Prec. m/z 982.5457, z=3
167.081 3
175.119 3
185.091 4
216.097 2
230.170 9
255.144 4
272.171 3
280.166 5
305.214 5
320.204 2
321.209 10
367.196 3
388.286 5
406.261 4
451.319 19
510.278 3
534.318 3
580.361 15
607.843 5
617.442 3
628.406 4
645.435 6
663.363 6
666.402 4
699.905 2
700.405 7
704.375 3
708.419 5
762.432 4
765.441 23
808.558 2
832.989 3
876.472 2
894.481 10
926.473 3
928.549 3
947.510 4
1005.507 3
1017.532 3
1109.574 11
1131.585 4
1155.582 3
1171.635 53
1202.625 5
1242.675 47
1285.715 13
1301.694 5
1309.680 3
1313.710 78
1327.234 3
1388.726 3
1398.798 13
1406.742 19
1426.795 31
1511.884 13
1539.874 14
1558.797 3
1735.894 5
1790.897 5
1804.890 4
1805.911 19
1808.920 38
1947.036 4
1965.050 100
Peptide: [+304.2071]-RAIPGEAGDAAILPSLSQEGQEK[+304.2071] (confidence 99%)
Mods: a TMTpro tag on the N-terminus and a TMTpro tag on K23 | Theoretical neutral mass: 2944.6115 Da | Precursor mass error: +1.3 ppm | Matched intensity: 58% | Cleavages seen: 15 of 22 | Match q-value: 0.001 | Precursor neutral mass: 2944.615 Da | Order not shown by the fragments: R1-I3, P4-E6, G8-D9, S15-L16, S17-Q18
Annotated peaks:
167.081  int. PS-H2O
185.091  int. PS
216.097  int. SQ
305.214  tag ion
451.319  y1
580.361  y2
617.442  a3
628.406  b3-NH3
645.435  b3
708.419  y3
765.441  y4
876.472  y5-H2O
894.481  y5
928.549  b6
1005.507  y6-NH3
1109.574  y7
1171.635  b9
1242.675  b10
1285.715  a11
1309.680  y9
1313.710  b11
1388.726  y10-H2O
1398.798  a12
1406.742  y10
1426.795  b12
1511.884  a13
1539.874  b13
1947.036  y16

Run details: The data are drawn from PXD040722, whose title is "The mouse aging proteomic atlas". The sample analysed here came from Mus musculus. Sample conditions: strain: C57BL/6J; genotype: wild type; mixed in run: ages 6, 15, 24 and 30 months. Protease for the digest: trypsin. The instrument used was Orbitrap Fusion Lumos.